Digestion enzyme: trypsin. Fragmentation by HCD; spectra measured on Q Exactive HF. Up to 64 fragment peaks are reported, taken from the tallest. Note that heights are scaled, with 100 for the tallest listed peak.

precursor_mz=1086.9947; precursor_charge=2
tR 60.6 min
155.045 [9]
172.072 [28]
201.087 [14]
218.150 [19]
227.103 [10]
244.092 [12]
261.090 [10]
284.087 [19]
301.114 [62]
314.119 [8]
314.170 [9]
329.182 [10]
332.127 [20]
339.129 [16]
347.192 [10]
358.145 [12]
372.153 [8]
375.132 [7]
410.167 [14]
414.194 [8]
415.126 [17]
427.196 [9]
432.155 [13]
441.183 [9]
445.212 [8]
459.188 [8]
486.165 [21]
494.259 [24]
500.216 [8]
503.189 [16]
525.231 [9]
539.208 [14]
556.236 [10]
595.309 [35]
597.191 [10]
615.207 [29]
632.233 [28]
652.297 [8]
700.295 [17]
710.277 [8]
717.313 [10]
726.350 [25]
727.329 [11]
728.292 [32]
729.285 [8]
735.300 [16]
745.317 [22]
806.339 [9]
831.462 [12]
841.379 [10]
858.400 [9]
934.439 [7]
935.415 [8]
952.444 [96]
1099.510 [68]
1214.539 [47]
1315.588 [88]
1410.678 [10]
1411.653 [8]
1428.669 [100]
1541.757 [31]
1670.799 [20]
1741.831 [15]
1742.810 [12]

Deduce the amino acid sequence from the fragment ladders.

At charge 2+, a precursor m/z of 1086.9947 gives a neutral mass of 2171.975 Da.

Starting from water plus a proton (19.018), the y series reads from the C-terminus:
y2 218.150: +199.132 = a gap consistent with A + K
y3 347.192: +129.042 = E
y4 494.259: +147.067 = F
y5 595.309: +101.050 = T
y6 726.350: +131.041 = M
y8 952.444: +226.094 = a gap consistent with E + P
y9 1099.510: +147.066 = F
y10 1214.539: +115.029 = D
y11 1315.588: +101.049 = T
y12 1428.669: +113.081 = L/I
y13 1541.757: +113.088 = L/I
y14 1670.799: +129.042 = E
y15 1741.831: +71.032 = A
The last y ion falls 431.15 short of MH+, which corresponds to a gap, not read here

b ladder, read from the N-terminal end, beginning with a proton (1.007):
b2 172.072: +171.065 = a gap consistent with G + N
b3 301.114: +129.042 = E
b4 432.155: +131.041 = M
b5 503.189: +71.034 = A
b6 632.233: +129.044 = E
b7 745.317: +113.084 = L/I
b8 858.400: +113.083 = L/I

So far the sequence reads [gap 171.065]EMAELLTDF[gap 226.094]MTFE[gap 199.132], with masses in place of the unread parts. Each L may be isoleucine.

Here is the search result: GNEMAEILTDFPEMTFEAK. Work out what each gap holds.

The gap of 171.065 is GN, calculated 171.064.
The gap of 226.094 is PE, calculated 226.095.
The gap of 199.132 is AK, calculated 199.132.
Total: 2171.976 Da calculated, 2171.975 Da from the precursor.

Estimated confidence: 99%
Ion assignments:
ion	m/z
b2-NH3	155.045
b2	172.072
internal-AE	201.087
y2	218.150
internal-PE	227.103
internal-NE	244.092
internal-EM	261.090
b3-NH3	284.087
b3	301.114
internal-EMA-H2O	314.119
internal-AEI	314.170
y3-H2O	329.182
internal-EMA	332.127
y3	347.192
internal-PEM	358.145
internal-NEM	375.132
b4-NH3	415.126
b4	432.155
internal-MAEI	445.212
internal-PEMT	459.188
b5-NH3	486.165
y4	494.259
b5	503.189
y5	595.309
b6-NH3	615.207
b6	632.233
y6	726.350
b7-NH3	728.292
internal-PEMTFE	735.300
b7	745.317
b8-NH3	841.379
b8	858.400
y8-H2O	934.439
y8-NH3	935.415
y8	952.444
y9	1099.510
y10	1214.539
y11	1315.588
y12-NH3	1411.653
y12	1428.669
y13	1541.757
y14	1670.799
y15	1741.831